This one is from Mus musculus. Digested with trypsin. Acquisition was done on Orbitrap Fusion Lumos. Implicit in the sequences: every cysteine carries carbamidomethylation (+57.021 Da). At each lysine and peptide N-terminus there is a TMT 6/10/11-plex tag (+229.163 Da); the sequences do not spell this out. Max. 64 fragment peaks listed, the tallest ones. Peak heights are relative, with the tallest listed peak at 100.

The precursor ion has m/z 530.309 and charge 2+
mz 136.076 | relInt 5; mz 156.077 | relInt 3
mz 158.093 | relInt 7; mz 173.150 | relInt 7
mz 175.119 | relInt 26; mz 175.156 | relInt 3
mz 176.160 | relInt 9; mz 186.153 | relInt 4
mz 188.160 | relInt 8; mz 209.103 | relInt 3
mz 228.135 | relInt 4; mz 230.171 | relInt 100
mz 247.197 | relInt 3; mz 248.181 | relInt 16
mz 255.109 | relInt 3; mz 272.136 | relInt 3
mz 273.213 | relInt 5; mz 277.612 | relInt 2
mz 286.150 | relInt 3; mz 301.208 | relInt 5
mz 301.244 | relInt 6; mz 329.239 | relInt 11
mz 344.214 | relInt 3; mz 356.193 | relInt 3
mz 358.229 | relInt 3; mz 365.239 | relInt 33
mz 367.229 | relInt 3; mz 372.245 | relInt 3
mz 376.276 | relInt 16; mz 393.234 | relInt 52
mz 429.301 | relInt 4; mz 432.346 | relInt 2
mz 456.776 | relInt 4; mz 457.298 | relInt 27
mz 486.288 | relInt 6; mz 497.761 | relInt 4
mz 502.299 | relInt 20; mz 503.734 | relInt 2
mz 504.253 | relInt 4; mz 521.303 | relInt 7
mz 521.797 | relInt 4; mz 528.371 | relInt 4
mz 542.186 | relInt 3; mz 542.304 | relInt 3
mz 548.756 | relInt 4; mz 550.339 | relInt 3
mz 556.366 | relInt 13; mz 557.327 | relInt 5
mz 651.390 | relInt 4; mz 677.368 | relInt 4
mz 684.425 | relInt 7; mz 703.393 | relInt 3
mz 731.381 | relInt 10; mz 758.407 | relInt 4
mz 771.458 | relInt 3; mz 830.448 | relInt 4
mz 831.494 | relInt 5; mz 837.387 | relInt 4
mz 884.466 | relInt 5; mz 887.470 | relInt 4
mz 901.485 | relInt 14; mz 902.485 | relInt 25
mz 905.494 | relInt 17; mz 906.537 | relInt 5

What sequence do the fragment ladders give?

The precursor m/z of 530.309 at charge 2+ translates to a neutral mass of 1058.603 Da.

y-ion ladder, read starting at the C-terminus, from H2O plus a proton (19.018):
y1 175.119: +156.101 = R
y ion 504.253: +329.134 = a gap (residues unknown)
y ion 731.381: +227.128 = a gap consistent with A + R, or L/I + N, or Q + V
Delta (MH+ - last y): 328.23 = V with the terminal +229.16

b ions in order from the N-terminus, measured from a proton (1.007):
b1 329.239: +328.232 = V with the terminal +229.16
b2 457.298: +128.059 = Q
b3 556.366: +99.068 = V
b4 684.425: +128.059 = Q
b5 771.458: +87.033 = S
Spacing between the final b ion and MH+ minus water: 270.14 = a gap consistent with N + R

b 771.458 plus y 175.119 differs from the neutral mass plus two protons by 114.04 = N

The peptide comes out as VQVQSNR, calculated mass 1058.604 Da.

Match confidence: 0.99
Identified fragments:
230.171 cleaved tag
457.298 b2
175.119 y1
556.366 b3
329.239 b1
731.381 y6
158.093 y1-NH3
521.303 precursor-H2O++
684.425 b4
301.244 a1
429.301 a2
521.797 precursor-NH3++
504.253 y4
528.371 a3
771.458 b5
272.136 y2-NH3
356.193 int(QVQ)